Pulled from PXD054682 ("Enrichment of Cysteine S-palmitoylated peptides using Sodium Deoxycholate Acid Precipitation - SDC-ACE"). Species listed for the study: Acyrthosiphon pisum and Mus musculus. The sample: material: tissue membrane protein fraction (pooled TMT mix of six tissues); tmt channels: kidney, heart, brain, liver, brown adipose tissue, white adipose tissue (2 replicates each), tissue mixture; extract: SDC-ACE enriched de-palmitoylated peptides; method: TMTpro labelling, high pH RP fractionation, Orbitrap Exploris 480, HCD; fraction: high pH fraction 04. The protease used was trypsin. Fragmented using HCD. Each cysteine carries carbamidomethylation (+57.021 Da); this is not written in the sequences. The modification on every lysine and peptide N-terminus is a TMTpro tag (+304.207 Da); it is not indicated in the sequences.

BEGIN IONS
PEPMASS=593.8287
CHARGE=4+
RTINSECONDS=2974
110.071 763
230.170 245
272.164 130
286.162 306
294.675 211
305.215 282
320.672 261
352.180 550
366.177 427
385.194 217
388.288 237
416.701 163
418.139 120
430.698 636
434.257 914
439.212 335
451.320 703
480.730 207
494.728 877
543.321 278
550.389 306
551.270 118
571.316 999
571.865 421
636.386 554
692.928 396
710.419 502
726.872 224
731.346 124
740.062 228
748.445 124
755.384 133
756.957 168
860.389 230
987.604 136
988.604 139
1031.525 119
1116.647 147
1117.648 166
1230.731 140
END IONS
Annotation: 451.320 y1 +K, 550.389 y2 +V, 710.419 y3 +C, 571.865 y4 2+ +K, 636.386 y5 2+ +E, 692.928 y6 2+ +L, 756.957 y7 2+ +Q, 434.257 b1 +E, 571.316 b2 +H, 286.162 b2 2+, 731.346 b3 +C, 366.177 b3 2+, 860.389 b4 +E, 430.698 b4 2+, 494.728 b5 2+ +Q, 551.270 b6 2+ +L, 748.445 y7-NH3 2+, 543.321 a2, 418.139 internal-CEQ, 110.071 immonium H, 305.215 cleaved tag
Interpretation: EHCEQLEKCVK, 0.99
Chemical formula: C83[13C]21H173N21[15N]6O30S2; Theoretical neutral mass: 2371.2810 Da; Mass error: +2.0 ppm; Intensity explained: 70%; Bond coverage: 10 of 10; Organism: Mus musculus; Observed mass: 2371.286 Da